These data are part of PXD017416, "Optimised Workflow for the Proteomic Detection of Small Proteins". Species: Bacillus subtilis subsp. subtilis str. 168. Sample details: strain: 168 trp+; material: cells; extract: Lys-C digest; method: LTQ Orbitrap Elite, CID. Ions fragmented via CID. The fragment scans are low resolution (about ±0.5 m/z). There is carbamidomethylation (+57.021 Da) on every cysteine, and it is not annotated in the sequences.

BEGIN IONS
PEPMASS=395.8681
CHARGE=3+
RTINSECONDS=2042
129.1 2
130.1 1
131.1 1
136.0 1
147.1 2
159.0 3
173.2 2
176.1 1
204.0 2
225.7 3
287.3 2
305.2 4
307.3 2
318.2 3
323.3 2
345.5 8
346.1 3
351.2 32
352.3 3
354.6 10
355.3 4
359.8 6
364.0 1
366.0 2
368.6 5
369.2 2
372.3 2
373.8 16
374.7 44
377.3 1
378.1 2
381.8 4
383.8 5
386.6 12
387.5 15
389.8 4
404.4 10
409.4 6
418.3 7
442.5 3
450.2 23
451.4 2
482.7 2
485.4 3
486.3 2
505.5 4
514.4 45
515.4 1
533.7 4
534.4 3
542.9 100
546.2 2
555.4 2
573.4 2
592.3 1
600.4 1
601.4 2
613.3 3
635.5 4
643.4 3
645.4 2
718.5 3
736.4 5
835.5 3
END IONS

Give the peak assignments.
147.1 is y1, 351.2 is y3, 613.3 is y5, 514.4 is y8(2+), 542.9 is y9(2+), 159.0 is b2, 287.3 is b5(2+), 736.4 is b6, 368.6 is b6(2+), 835.5 is b7, 418.3 is b7(2+), 450.2 is y4 or y7(2+), 352.3 is y3 isotope

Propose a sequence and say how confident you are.
  TGEREYVFGK (almost certain, 99%)

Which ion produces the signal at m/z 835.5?
It is b7 at m/z 835.5: the first 7 residues (TGEREYV), charge 1+.

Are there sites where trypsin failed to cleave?
Missed cleavage count: 1; located after R4.